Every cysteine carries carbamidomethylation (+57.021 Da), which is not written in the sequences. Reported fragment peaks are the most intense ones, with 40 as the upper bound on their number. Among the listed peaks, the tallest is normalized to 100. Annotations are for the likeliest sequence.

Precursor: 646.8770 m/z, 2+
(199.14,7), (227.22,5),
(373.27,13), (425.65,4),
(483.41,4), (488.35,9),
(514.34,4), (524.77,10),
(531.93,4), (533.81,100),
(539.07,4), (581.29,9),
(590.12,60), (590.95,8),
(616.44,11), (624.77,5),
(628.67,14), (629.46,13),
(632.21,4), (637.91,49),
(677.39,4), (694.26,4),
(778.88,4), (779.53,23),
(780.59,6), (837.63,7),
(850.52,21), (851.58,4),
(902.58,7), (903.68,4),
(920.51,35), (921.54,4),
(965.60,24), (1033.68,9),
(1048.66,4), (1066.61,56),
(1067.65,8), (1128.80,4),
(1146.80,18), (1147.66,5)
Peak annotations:
* 373.27 = y3 +LLK
* 488.35 = y4 +D
* 616.44 = y5 +K
* 779.53 = y6 +Y
* 850.52 = y7 +A
* 965.60 = y8 +D
* 483.41 = y8++
* 1066.61 = y9 +T
* 533.81 = y9++
* 590.12 = y10++ +L
* 227.22 = b2 +LL
* 514.34 = b5 +TDA
* 677.39 = b6 +Y
* 920.51 = b8 +KD
* 1033.68 = b9 +L
* 1146.80 = b10 +L
* 1048.66 = y9-H2O
* 524.77 = y9-H2O++
* 581.29 = y10-H2O++
* 902.58 = b8-H2O
* 1128.80 = b10-H2O
* 199.14 = a2
* 637.91 = p-H2O++
* 780.59 = y6 13C
* 851.58 = y7 13C
* 903.68 = b8-H2O 13C
* 921.54 = b8 13C
* 1067.65 = y9 13C
* 1147.66 = b10 13C
Candidates:
1. LLTDAYKDLLK (99%)
Mods: none; Precursor mass error: +0.5 ppm; Bonds covered: 10 of 10; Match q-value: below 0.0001

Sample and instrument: Source species: Staphylococcus aureus subsp. aureus str. Newman. Cleavage enzyme: trypsin. For these spectra the fragmentation method was CID. Fragments were measured at unit resolution, so match them within 0.5 m/z.